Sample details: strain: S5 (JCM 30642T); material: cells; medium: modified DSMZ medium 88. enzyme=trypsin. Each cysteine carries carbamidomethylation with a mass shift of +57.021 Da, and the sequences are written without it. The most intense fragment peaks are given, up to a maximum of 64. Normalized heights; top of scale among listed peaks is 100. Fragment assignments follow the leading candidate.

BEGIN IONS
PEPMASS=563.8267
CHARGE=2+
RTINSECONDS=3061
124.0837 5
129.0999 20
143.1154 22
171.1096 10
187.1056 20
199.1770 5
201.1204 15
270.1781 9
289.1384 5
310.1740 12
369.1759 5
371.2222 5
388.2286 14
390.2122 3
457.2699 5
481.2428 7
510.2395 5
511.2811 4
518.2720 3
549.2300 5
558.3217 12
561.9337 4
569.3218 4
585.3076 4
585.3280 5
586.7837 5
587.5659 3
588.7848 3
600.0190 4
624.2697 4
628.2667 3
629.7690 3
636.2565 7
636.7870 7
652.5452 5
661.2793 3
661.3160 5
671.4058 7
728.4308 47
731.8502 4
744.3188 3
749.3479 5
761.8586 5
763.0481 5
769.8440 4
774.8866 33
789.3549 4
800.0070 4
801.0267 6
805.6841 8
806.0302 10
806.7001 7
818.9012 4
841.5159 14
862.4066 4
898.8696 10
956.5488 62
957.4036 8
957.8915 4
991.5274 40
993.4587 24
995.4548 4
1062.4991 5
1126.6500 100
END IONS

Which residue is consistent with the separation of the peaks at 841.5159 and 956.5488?
Spacing 115.0329 -> aspartate (D), residue mass 115.0269.

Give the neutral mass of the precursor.
Take the m/z, subtract 1.00728, multiply what remains by 2, and you get 1125.639 Da.

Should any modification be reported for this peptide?
No modification to report.

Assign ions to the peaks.
129.0999 [y1-H2O], 143.1154 [a2], 171.1096 [b2], 457.2699 [y4], 558.3217 [y5], 569.3218 [b6], 671.4058 [y6], 728.4308 [y7], 841.5159 [y8], 956.5488 [y9]

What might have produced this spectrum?
AVDLGLTVNPK
Confidence in the match: confident

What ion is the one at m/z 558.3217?
The ion y5 accounts for m/z 558.3217: the last 5 residues (TVNPK), charge 1+.

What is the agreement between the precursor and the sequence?
Expected m/z 563.8270; deviation -0.5 ppm.